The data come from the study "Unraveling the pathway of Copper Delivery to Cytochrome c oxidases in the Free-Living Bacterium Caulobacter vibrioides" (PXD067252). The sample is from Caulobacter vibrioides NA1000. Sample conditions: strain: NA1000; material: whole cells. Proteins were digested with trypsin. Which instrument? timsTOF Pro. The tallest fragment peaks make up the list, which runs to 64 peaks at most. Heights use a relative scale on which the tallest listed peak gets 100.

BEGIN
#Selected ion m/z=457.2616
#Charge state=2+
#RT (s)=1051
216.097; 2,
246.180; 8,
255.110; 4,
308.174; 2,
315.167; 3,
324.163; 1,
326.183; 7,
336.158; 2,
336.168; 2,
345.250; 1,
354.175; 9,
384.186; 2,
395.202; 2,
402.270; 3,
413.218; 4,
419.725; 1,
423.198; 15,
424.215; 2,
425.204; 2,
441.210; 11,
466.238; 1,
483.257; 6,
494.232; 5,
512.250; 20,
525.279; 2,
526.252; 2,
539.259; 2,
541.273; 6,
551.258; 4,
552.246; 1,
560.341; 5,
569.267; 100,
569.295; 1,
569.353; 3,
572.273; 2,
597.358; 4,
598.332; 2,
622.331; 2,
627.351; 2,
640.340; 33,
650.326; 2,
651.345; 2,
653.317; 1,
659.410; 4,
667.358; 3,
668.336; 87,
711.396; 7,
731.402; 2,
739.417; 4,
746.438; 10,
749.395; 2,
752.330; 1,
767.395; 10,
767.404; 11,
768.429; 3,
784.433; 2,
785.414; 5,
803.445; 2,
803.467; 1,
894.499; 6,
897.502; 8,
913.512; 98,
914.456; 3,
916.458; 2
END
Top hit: no confident match
Neutral mass: 912.509 Da